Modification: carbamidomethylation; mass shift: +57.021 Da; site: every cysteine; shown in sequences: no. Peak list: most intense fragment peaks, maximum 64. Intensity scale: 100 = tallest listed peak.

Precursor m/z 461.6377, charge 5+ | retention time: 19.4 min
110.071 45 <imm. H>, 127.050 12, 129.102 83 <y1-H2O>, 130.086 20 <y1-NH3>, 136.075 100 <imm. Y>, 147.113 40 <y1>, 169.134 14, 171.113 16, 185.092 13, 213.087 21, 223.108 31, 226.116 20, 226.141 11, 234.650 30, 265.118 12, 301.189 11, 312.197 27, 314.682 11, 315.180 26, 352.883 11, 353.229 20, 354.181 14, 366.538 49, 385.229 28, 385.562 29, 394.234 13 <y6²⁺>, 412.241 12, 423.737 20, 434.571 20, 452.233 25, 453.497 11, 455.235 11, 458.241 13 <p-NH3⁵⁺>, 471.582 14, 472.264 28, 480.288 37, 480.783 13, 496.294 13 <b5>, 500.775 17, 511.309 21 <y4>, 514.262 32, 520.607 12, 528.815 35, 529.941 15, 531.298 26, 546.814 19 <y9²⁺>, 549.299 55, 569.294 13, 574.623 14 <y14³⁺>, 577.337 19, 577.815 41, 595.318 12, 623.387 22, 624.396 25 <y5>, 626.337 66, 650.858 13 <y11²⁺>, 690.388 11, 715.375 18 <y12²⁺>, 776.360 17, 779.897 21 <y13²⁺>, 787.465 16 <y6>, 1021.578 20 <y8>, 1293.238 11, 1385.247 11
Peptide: GNKPVSYEEAHAPHYIAHRK - 99%
PTMs: none
Elemental formula: C103H154N32O29
Calculated mass: 2303.1559 Da
Error: -1.7 ppm
Matched intensity: 33%
Taxon: Mus musculus
Precursor neutral mass: 2303.152 Da

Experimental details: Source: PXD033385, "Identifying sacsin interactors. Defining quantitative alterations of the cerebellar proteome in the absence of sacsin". The study's record names Homo sapiens and Mus musculus. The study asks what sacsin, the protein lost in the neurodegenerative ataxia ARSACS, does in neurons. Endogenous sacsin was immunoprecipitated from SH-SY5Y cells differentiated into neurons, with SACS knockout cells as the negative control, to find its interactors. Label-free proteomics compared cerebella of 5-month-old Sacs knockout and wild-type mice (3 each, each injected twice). Recorded for this sample: strain: C57BL/6; material: cerebellum; genotype: wild type; extract: whole tissue lysate (8 M urea); method: Orbitrap Exploris 480. The proteins had been digested by trypsin. These are HCD spectra.